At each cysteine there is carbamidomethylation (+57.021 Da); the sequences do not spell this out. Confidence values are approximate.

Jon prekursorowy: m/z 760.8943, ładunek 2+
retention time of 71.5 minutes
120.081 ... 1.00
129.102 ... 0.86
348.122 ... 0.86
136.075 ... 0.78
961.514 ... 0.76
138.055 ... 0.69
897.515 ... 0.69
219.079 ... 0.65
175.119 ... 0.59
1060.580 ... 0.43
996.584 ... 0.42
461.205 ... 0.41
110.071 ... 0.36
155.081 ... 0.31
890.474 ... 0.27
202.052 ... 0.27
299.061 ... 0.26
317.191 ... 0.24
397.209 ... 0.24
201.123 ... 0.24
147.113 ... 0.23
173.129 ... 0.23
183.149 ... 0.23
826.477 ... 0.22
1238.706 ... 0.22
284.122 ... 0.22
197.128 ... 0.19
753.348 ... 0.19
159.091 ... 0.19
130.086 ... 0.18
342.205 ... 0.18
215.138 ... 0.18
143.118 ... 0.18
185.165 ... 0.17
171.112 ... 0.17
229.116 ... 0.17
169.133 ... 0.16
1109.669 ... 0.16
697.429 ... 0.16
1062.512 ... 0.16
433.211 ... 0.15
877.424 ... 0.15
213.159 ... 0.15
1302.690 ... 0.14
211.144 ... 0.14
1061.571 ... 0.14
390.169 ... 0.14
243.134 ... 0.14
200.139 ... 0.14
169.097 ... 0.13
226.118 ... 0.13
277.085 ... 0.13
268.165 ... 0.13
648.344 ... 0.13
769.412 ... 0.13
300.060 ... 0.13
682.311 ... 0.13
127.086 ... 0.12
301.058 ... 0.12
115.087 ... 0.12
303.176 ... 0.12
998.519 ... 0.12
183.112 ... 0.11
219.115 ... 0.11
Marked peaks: 348.122 -> b3 | 961.514 -> y9 | 897.515 -> y9-CH4SO | 219.079 -> b2 | 175.119 -> y1 | 1060.580 -> y10 | 996.584 -> y10-CH4SO | 461.205 -> b4 | 155.081 -> b2-CH4SO | 890.474 -> y8 | 317.191 -> y3 | 397.209 -> b4-CH4SO | 826.477 -> y8-CH4SO | 1238.706 -> y12-CH4SO | 284.122 -> b3-CH4SO | 1109.669 -> y11-CH4SO | 697.429 -> y7-CH4SO | 433.211 -> a4 | 390.169 -> internal M(+15.99)EL | 648.344 -> y6
Interpretation: AM(+15.99)ELVAELM(+15.99)AIAAR
Probability: 99%
Close rivals: none
Theoretical neutral mass: 1519.7738 Da; Matched intensity: 42%; Cleavages seen: 8 of 13; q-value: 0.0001

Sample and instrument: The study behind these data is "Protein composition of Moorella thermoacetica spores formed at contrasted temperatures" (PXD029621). This one is from Moorella thermoacetica ATCC 39073. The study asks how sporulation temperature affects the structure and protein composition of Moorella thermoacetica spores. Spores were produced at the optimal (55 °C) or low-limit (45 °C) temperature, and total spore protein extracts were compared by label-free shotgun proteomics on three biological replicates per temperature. Sample details: strain: ATCC 39073; material: spores; treatment: sporulation at 55 °C; medium: meat liver agar; extract: total spore protein extract. Proteolysis was carried out with trypsin. MS instrument: Exactive Plus | fragmentation: HCD.